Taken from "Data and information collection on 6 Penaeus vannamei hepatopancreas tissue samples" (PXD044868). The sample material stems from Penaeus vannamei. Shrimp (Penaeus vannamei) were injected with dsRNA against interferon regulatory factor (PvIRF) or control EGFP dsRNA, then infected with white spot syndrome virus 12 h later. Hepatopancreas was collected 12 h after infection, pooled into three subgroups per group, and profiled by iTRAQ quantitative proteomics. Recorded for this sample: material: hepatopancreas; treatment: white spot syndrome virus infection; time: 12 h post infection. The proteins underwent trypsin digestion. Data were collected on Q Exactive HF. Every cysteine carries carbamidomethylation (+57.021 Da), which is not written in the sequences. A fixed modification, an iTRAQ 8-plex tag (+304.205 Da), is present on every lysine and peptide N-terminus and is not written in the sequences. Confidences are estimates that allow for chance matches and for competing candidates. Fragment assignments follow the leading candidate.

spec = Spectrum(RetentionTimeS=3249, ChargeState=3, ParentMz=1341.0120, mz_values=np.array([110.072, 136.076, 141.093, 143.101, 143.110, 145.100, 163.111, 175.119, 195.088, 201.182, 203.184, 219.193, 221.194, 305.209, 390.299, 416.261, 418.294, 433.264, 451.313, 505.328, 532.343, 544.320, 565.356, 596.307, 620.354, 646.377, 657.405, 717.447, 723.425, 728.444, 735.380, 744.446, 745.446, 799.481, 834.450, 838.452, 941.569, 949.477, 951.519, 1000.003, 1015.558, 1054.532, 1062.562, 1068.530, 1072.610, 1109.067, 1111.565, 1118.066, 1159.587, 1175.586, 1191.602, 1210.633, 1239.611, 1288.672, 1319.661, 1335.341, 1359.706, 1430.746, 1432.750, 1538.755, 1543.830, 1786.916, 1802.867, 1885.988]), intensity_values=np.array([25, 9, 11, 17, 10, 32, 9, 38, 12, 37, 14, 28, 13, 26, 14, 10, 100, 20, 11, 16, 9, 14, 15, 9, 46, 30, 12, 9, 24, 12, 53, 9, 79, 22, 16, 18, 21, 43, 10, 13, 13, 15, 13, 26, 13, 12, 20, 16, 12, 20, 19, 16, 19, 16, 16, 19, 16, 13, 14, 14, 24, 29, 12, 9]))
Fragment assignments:
- 175.119: y1 +R
- 416.261: y3 +QI
- 544.320: y4 +Q
- 657.405: y5 +L
- 728.444: y6 +A
- 799.481: y7 +A
- 1015.558: y9 +SE
- 1175.586: y10 +C
- 1288.672: y11 +L
- 1359.706: y12 +A
- 1430.746: y13 +A
- 1543.830: y14 +L
- 1786.916: y17 +GAD
- 1885.988: y18 +V
- 1109.067: y21^2 +HGH
- 1159.587: y22^2 +T
- 418.294: b1 +L
- 505.328: b2 +S
- 620.354: b3 +D
- 735.380: b4 +D
- 834.450: b5 +V
- 949.477: b6 +D
- 1062.562: b7 +L
- 1191.602: b8 +E
- 1319.661: b9 +Q
- 1432.750: b10 +I
- 1000.003: b16^2
- 1068.530: b17^2 +H
- 1118.066: b18^2 +V
- 1239.611: b21^2 +GAD
- 1538.755: b27-NH3^2
- 390.299: a1
- 1335.341: parent-NH3^3
- 195.088: internal HG
- 110.072: imm H
Interpretation: LSDDVDLEQIAAETHGHVGADLAALCSEAALQQIR [99%]
Modifications: only the fixed ones; Chemical formula: C163[13C]7H278N49[15N]O60S; Calculated mass: 4020.0165 Da; Share of listed intensity explained: 58%; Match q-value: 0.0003; From protein: vesicle-fusing ATPase (C7M84_002897, A0A423TPP0); Species: Penaeus vannamei; Stretches of unproven order: A11-E13, H15-G16, G19-D21, S27-E28, Q33-I34